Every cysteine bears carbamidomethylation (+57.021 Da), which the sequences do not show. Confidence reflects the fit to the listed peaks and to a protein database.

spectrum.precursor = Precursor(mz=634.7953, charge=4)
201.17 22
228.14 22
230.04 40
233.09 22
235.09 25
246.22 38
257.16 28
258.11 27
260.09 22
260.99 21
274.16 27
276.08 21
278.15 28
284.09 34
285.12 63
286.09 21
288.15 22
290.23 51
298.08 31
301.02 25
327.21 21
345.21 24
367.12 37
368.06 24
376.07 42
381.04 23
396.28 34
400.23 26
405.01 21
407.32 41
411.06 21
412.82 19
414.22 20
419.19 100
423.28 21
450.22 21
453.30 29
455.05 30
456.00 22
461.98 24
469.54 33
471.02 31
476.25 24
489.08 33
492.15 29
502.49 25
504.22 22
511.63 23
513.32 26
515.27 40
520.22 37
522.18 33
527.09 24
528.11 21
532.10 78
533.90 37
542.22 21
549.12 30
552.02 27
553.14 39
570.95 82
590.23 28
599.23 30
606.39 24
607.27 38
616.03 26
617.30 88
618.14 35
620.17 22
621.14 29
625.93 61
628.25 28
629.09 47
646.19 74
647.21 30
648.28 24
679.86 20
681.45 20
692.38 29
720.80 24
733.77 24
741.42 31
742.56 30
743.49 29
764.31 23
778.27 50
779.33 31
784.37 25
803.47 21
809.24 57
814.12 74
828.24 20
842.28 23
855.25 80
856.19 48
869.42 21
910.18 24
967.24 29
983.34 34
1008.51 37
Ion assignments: y2 at 290.23; y3 at 419.19; y4 at 532.10; y5 at 646.19; y6 at 809.24; y7 at 910.18; b2 at 285.12; b3 at 414.22; b11²⁺ at 692.38; b13²⁺ at 778.27; b14²⁺ at 814.12; a2 at 257.16; b10²⁺ or y5-H2O at 628.25; y5 M+1 at 647.21
Call: HFESFMEIHPQTAATYNIEDR
Posterior probability: 99%
Modifications: none
Molecular formula: C112H162N30O36S
Cleavages seen: 10 of 20
Precursor neutral mass: 2535.152 Da
Residues whose order the peaks leave open: H1-F2, S4-Q11, T12-A13, D20-R21

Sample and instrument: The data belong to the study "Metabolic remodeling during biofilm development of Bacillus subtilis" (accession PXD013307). Sample from Bacillus subtilis subsp. subtilis NCIB 3610 = ATCC 6051 = DSM 10. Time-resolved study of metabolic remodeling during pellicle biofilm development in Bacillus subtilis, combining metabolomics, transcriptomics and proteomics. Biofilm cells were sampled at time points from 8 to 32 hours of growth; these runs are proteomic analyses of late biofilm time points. Sample conditions: strain: NCIB 3610; material: pellicle biofilm cells; time: 32 h. Cleavage enzyme: trypsin. MS2 fragmentation method: HCD. Fragment masses are of low resolution, good to about 0.5 m/z.